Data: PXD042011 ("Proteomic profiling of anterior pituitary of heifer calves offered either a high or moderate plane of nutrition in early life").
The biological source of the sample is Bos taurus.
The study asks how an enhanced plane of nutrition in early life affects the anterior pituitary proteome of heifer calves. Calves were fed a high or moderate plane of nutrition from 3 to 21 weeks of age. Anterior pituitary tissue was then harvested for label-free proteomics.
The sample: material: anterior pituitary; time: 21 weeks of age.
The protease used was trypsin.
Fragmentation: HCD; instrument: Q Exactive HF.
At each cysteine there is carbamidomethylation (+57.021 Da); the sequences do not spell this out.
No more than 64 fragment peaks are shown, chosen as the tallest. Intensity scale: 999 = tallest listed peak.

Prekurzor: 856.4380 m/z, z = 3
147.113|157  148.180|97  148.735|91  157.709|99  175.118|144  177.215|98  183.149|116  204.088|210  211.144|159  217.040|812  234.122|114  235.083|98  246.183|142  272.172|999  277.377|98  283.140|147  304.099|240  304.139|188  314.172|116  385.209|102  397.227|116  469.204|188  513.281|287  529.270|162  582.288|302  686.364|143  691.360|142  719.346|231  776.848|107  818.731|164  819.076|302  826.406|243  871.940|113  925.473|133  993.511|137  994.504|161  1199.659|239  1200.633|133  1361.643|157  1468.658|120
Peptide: IPGQADHPSFRPLPVEPAEQEPR
Match probability: 90%
Monoisotopic mass: 2566.2928 Da
Share of listed intensity explained: 36%
Bond coverage: 7 of 22
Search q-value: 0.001
Source protein: Rab effector Noc2 (RPH3AL, Q58D79)
Protein positions: 168-190
Precursor neutral mass: 2566.292 Da
Peaks accounted for:
175.118  y1
272.172  y2
529.270  y4
826.406  y7
993.511  y17²⁺
211.144  b2
582.288  b6
719.346  b7
183.149  a2
283.140  int(PGQ)
469.204  int(PGQAD)